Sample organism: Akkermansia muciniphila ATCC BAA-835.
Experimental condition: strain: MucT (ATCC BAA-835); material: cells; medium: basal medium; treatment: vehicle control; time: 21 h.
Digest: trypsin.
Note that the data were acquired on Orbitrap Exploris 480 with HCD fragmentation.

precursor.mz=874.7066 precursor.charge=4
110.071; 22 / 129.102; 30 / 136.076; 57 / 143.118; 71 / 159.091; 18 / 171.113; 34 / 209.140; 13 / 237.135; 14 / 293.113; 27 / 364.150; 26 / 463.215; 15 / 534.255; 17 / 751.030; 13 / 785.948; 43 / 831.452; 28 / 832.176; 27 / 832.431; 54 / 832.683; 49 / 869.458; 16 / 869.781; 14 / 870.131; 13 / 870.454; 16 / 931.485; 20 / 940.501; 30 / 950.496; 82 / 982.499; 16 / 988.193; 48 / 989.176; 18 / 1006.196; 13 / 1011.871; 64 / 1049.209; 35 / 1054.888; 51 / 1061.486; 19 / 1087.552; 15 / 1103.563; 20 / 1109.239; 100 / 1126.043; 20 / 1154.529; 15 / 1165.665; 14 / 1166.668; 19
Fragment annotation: imm. H = 110.071, y1-H2O = 129.102, imm. Y = 136.076, a2 = 143.118, imm. W = 159.091, b2 = 171.113, int. YE = 293.113, int. YEA = 364.150, b4 = 463.215, b5 = 534.255, y15 2+ = 785.948, y30 4+ = 832.176, y30 4+ M+1 = 832.431, y30 4+ M+2 = 832.683, y24 3+ = 869.458, precursor-NH3 4+ = 870.454, y25 3+ = 931.485, y18 2+ = 940.501, y26 3+ = 950.496, y27 3+ = 988.193, b27 3+ = 989.176, y28 3+ = 1011.871, y29 3+ = 1054.888, y30 3+ = 1109.239
Putative IDs:
1. AVYEALGWDVRQIDGHDIRAIESAVEAAKNAK [probable]
Mass error: +1.9 ppm; Share of listed intensity explained: 77%; Protein match: Transketolase (Amuc_0530, B2UNZ8); Position in protein: 215-246